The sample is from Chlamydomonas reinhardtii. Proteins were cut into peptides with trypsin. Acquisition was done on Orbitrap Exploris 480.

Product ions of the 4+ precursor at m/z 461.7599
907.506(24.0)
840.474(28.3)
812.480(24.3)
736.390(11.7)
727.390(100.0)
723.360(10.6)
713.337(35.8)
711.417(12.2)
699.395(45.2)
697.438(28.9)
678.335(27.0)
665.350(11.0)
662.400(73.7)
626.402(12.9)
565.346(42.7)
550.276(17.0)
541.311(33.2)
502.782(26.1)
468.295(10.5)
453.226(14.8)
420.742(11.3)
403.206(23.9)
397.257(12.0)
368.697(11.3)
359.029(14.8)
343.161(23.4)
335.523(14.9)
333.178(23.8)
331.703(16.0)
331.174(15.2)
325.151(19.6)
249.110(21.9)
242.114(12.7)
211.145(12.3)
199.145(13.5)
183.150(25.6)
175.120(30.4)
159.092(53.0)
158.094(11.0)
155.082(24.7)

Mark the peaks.
397.257 -> y3 +HLK, 468.295 -> y4 +A, 565.346 -> y5 +P, 662.400 -> y6 +P, 331.703 -> y6++, 907.506 -> y9 +GST, 502.782 -> y10++ +P, 335.523 -> y10+++, 331.174 -> b3 +SSR, 541.311 -> b5 +PL, 727.390 -> b6 +W, 840.474 -> b7 +L, 420.742 -> b7++, 699.395 -> a6, 812.480 -> a7, 155.082 -> internal PG, 183.150 -> internal PL-CO, 211.145 -> internal PL, 242.114 -> internal PGS, 343.161 -> internal PGST, 159.092 -> W immonium

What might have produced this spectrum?
SSRPLWLPGSTPPAHLK (firm)

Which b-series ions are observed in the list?
b3, b5, b6 and b7.

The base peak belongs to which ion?
Ion b6 is the peak at m/z 727.390: the first 6 residues (SSRPLW), charge 1+.

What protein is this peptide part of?
Chlorophyll a-b binding protein, chloroplastic (LhcI-5, Q75VY6), residues 27 to 43.